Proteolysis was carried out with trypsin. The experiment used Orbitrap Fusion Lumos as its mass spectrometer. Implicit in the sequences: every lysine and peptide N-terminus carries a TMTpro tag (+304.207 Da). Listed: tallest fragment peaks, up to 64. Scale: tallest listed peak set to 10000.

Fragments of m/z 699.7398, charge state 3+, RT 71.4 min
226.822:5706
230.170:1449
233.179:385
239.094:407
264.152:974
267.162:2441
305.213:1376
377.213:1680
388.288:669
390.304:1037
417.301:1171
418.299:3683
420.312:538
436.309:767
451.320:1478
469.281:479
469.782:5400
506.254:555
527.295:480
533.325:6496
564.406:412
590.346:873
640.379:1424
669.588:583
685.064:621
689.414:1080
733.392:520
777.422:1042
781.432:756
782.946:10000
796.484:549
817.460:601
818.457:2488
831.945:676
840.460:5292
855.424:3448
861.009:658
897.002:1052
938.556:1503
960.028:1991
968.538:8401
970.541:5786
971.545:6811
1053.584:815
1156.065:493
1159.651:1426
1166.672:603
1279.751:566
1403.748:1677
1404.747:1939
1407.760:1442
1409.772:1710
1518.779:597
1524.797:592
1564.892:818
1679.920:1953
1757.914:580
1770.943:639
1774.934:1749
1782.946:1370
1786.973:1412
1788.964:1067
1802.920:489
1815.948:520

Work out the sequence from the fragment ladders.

A neutral mass of 2096.198 Da follows from the precursor at m/z 699.7398 with charge 3+.

y series read C-terminus first; origin at water plus a proton (19.018):
y ion 377.213: +358.195 = residues not identified by this step
y ion 506.254: +129.041 = E
y ion 938.556: +432.302 = K(+304.21)
y ion 1053.584: +115.028 = D
y ion 1166.672: +113.088 = L/I
y ion 1279.751: +113.079 = L/I
y ion 1564.892: +285.141 = a gap consistent with E + R, or V + W
y ion 1679.920: +115.028 = maybe D
From the last y ion up to MH+: 417.28 = L/I with the terminal +304.21

From a start of one proton (1.007), the b ions read from the N-terminal end:
b1 418.299: +417.292 = L/I with the terminal +304.21
b2 533.325: +115.026 = maybe D
b3 590.346: +57.021 = G
b4 689.414: +99.068 = V
b5 818.457: +129.043 = E
b ion 1159.651: +341.194 = residues not identified by this step

That gives L<115.026>GVELLDKE<358.195>; these steps do not settle the rest. Each L may be isoleucine.

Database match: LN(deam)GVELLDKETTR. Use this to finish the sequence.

115.026 Da is N(deam), whose residues add up to 115.027.
358.195 Da is TTR, whose residues add up to 358.196.
Total: 2096.197 Da calculated, 2096.198 Da from the precursor.

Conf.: 99%
Fragment ions: 305.213 (cleaved tag), 377.213 (y3), 390.304 (a1), 418.299 (b1), 469.782 (y5 2+), 506.254 (y4), 527.295 (y6 2+), 533.325 (b2), 590.346 (b3), 640.379 (y8 2+), 689.414 (b4), 782.946 (y11 2+), 796.484 (b9 2+), 818.457 (b5), 831.945 (y12-NH3 2+), 840.460 (y12 2+), 861.009 (b10 2+), 938.556 (y5), 1053.584 (y6), 1159.651 (b8), 1166.672 (y7), 1279.751 (y8), 1564.892 (y11), 1679.920 (y12)